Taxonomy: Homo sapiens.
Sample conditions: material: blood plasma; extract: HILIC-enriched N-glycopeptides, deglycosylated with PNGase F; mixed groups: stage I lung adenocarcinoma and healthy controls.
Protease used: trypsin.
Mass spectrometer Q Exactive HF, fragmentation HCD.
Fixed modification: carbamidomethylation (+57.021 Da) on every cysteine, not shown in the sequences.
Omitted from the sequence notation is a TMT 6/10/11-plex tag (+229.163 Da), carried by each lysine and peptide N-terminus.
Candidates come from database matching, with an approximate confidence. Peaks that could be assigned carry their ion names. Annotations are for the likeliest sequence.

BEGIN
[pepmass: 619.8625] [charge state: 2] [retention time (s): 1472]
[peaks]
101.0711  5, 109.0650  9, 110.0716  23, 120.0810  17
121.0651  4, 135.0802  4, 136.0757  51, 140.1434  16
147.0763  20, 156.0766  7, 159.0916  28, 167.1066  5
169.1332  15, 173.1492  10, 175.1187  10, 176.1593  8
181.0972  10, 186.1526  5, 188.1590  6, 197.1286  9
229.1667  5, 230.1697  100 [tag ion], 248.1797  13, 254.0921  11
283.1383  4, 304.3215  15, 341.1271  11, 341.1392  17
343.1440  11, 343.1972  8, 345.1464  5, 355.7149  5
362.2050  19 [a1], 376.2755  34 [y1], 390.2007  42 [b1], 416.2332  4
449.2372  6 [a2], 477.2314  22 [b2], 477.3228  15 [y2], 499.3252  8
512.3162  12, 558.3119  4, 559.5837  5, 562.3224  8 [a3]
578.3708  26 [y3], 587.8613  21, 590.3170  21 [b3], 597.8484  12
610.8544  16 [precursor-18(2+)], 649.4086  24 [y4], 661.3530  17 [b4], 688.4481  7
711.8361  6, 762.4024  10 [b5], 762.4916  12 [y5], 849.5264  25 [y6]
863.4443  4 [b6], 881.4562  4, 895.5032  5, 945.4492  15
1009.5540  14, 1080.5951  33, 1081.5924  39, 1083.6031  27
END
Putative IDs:
1) CSLATTK	confident
Mods: only the fixed ones
Molecular formula: C47[13C]8H97N11[15N]2O16S
Monoisotopic mass: 1237.7106 Da
Precursor error: -0.1 ppm
Share of listed intensity explained: 41%
Backbone bonds with an ion: 6 of 6
Precursor neutral mass: 1237.710 Da
Peptide ends: one end was not made by the enzyme
Order not shown by the fragments: none